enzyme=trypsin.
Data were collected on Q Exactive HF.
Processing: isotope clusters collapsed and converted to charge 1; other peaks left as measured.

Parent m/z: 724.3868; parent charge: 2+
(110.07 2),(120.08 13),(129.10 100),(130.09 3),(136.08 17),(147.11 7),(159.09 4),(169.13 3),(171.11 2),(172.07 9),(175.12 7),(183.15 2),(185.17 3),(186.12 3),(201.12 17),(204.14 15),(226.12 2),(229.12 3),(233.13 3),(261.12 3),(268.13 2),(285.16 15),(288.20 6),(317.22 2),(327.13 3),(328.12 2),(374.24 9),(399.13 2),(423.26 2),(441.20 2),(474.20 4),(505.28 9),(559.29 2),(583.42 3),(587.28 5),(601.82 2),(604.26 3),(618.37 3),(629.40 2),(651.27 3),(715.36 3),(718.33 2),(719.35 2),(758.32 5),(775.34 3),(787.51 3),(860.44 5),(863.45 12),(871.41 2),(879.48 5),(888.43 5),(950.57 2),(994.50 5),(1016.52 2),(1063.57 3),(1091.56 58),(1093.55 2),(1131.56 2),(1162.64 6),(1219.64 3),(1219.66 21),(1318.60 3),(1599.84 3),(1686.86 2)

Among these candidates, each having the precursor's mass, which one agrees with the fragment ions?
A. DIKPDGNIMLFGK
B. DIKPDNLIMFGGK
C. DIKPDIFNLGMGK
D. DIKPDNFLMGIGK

Which one? D, DIKPDNFLMGIGK. Matched b and y ion counts: 7 for A, 7 for B, 8 for C and 12 for D.

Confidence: very strong, 99%
Peak labels:
- 147.11: y1 +K
- 204.14: y2 +G
- 317.22: y3 +I
- 374.24: y4 +G
- 505.28: y5 +M
- 618.37: y6 +L
- 879.48: y8 +NF
- 994.50: y9 +D
- 1091.56: y10 +P
- 1219.66: y11 +K
- 229.12: b2 +DI
- 1131.56: b10
- 129.10: y1-H2O
- 130.09: y1-NH3
- 186.12: y2-H2O
- 601.82: y11-NH3^2+
- 201.12: a2
- 327.13: internal-PDN
- 587.28: internal-PDNFL
- 120.08: imm(F)